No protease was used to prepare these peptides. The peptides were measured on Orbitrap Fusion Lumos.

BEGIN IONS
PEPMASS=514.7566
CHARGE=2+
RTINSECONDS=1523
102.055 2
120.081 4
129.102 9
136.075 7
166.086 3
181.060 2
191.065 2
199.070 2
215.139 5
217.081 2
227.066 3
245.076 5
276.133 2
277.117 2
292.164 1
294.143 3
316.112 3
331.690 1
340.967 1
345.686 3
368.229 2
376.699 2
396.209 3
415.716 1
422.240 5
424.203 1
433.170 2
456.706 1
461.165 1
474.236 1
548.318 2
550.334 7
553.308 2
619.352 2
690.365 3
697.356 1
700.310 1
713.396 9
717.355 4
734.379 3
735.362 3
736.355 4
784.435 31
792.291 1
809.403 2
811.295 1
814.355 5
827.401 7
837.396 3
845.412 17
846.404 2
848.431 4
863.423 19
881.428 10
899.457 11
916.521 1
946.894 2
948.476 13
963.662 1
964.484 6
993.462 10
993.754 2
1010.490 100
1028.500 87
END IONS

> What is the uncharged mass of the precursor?
The m/z less the proton mass (1.00728), all multiplied by 2, is 1027.499 Da.

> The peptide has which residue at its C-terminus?
F = phenylalanine.

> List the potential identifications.
* EDAYKKQF, probability 99%

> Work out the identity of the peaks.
[(102.06, "a1"), (120.08, "imm. F"), (136.08, "imm. Y"), (166.09, "y1"), (217.08, "a2"), (227.07, "b2-H2O"), (245.08, "b2"), (276.13, "y2-H2O"), (277.12, "y2-NH3"), (294.14, "y2"), (316.11, "b3"), (422.24, "y3"), (461.17, "b4-H2O"), (548.32, "int YKKQ"), (550.33, "y4"), (713.40, "y5"), (717.36, "b6-H2O"), (735.36, "b6"), (784.44, "y6"), (845.41, "b7-H2O"), (846.40, "b7-NH3"), (863.42, "b7"), (899.46, "y7"), (1028.50, "prec")]

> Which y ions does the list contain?
y1, y2, y3, y4, y5, y6 and y7.

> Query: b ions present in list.
b2, b3, b6 and b7.

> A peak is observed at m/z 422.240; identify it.
For m/z 422.240, the assignment is y3: the last 3 residues (KQF), charge 1+.